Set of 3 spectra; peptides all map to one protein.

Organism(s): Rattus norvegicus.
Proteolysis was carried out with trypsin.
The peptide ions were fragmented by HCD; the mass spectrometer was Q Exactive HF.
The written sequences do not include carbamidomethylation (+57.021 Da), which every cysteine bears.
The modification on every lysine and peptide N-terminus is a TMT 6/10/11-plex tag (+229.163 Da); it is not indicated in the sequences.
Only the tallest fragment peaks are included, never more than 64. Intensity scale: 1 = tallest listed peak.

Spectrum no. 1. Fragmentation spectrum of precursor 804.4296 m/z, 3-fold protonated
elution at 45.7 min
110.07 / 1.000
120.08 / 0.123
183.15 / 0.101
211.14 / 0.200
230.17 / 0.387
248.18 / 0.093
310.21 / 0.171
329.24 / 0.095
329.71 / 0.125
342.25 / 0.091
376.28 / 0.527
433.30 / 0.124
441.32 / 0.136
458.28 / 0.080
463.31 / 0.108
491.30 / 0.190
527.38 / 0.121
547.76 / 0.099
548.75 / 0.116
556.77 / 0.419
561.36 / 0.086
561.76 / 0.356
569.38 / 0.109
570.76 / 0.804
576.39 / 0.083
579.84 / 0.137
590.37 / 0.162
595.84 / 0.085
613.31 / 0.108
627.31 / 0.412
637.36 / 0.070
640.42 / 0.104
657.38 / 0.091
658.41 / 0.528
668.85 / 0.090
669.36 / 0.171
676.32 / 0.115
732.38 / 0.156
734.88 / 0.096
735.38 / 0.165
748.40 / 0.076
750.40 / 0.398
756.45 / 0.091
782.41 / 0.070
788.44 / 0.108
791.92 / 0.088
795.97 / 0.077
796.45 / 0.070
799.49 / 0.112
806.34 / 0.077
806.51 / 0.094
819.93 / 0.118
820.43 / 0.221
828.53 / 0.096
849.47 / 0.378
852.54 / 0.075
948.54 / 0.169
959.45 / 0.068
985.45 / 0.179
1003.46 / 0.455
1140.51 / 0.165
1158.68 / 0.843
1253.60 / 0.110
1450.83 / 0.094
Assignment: GMEEEPTHLPLVVCVDK
ID confidence: very strong, 99%
Interpreted peaks:
110.07,Imm-H
1158.68,y8
570.76,b8²⁺
376.28,y1
1003.46,b7
627.31,b9²⁺
750.40,y4
230.17,whole tag
849.47,y5
561.76,b8-H2O²⁺
211.14,internal LP
491.30,y2
985.45,b7-H2O
310.21,internal PLV
948.54,y6
1140.51,b8
590.37,y3
732.38,b11²⁺
579.84,y8²⁺
676.32,b4
1253.60,b9
183.15,internal LP-CO

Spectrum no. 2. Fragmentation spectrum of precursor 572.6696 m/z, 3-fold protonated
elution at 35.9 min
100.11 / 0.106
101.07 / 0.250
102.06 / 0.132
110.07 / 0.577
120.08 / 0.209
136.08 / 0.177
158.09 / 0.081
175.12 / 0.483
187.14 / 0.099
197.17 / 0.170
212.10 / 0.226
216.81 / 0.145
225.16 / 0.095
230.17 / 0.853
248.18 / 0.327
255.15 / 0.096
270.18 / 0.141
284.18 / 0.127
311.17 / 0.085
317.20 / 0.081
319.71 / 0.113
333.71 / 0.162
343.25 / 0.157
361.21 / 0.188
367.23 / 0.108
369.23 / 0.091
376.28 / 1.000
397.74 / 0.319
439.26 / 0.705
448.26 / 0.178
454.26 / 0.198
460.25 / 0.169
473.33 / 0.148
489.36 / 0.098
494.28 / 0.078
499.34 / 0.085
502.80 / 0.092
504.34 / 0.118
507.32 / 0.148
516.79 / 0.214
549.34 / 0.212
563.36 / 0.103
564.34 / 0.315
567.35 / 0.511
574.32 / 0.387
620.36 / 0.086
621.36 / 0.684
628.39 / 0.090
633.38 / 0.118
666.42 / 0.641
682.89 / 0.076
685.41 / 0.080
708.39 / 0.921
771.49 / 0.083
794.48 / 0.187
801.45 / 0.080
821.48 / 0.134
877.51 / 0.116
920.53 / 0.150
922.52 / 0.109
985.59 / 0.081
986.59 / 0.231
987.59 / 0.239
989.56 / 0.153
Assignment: HSLVQTLSGGMK
ID confidence: very strong, 99%
Interpreted peaks:
376.28,y1
708.39,y5
230.17,whole tag
439.26,b6-H2O²⁺
621.36,y4
666.42,b4
110.07,Imm-H
567.35,b3
397.74,b5²⁺
564.34,y3
101.07,Imm-Q
516.79,y8-H2O²⁺
549.34,b3-H2O
454.26,b2
794.48,b5
448.26,b6²⁺
333.71,b4²⁺
507.32,y2
821.48,y6
284.18,b3²⁺
877.51,b6-H2O
922.52,y7
367.23,b1

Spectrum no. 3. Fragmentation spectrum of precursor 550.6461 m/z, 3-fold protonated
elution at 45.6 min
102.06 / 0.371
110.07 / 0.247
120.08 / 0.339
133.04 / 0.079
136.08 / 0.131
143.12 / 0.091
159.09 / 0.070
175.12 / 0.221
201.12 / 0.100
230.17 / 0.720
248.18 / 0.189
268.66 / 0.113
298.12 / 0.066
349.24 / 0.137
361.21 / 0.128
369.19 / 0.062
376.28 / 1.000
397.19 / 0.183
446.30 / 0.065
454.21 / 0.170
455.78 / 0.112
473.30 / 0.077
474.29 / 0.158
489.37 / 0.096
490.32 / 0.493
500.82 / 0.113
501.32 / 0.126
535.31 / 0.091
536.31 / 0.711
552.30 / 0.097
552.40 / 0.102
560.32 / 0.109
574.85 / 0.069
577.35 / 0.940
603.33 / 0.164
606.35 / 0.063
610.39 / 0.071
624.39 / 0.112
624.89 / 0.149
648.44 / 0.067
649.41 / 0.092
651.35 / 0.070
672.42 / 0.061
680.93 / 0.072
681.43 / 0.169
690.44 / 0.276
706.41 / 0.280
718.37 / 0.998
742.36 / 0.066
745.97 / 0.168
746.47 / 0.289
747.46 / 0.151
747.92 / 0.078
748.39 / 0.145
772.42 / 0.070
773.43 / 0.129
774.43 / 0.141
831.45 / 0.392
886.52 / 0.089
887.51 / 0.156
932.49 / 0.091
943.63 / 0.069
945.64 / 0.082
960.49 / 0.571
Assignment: MIEDLELSNK
ID confidence: very strong, 99%
Interpreted peaks:
376.28,y1
718.37,b4
577.35,y3
230.17,whole tag
960.49,b6
490.32,y2
831.45,b5
102.06,Imm-E
690.44,y4
603.33,b3
474.29,b2
361.21,b1
560.32,y3-NH3
201.12,internal LS
932.49,a6
446.30,a2
672.42,y4-H2O

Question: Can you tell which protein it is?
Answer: ATP-binding cassette sub-family A member 2 (Abca2, Q9ESR9).